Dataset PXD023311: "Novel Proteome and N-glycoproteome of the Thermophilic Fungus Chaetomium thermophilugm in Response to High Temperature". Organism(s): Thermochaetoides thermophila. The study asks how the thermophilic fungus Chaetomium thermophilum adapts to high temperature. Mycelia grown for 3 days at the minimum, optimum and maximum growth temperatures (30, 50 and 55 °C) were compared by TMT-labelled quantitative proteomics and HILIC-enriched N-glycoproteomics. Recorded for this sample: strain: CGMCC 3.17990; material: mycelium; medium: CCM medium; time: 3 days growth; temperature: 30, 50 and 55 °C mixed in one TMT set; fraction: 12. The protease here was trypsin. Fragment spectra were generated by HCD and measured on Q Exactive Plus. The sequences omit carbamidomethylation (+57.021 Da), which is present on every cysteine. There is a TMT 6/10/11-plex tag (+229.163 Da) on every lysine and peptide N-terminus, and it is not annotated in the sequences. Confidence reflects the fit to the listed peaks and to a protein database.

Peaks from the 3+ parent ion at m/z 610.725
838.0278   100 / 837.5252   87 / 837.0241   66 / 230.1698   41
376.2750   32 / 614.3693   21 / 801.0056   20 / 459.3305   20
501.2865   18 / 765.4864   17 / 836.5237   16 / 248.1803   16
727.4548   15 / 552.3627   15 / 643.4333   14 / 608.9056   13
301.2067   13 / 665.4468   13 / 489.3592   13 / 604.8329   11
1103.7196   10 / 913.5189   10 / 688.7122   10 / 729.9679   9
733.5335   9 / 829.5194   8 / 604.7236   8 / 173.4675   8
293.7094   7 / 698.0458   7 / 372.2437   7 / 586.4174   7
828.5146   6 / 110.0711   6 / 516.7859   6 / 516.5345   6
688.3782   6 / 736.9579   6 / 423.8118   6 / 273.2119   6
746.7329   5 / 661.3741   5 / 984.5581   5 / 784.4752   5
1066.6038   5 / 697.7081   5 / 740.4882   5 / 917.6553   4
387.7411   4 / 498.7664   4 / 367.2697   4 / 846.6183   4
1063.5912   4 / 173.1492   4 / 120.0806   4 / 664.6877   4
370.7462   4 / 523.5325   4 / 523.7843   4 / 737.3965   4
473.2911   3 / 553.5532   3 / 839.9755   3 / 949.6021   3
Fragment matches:
* 230.1698 = tag ion
* 273.2119 = a1
* 301.2067 = b1
* 367.2697 = y2++
* 372.2437 = b2
* 376.2750 = y1
* 423.8118 = y3++
* 459.3305 = y4++
* 473.2911 = a3
* 501.2865 = b3
* 552.3627 = y6++
* 604.7236 = precursor-H2O+++
* 608.9056 = y7++
* 614.3693 = b4
* 665.4468 = y8++
* 727.4548 = b5
* 729.9679 = y9++
* 733.5335 = y2
* 765.4864 = y10++
* 784.4752 = b6
* 846.6183 = y3
* 913.5189 = b7
* 917.6553 = y4
* 984.5581 = b8
* 1103.7196 = y6
Call: AAELIGEAIKK [0.99]
Share of listed intensity explained: 38%
Backbone bonds with an ion: 10 of 10
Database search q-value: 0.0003
Source protein: Prohibitin (CTHT_0057460, G0SCJ5)
Protein positions: 252-262
Neutral mass: 1829.153 Da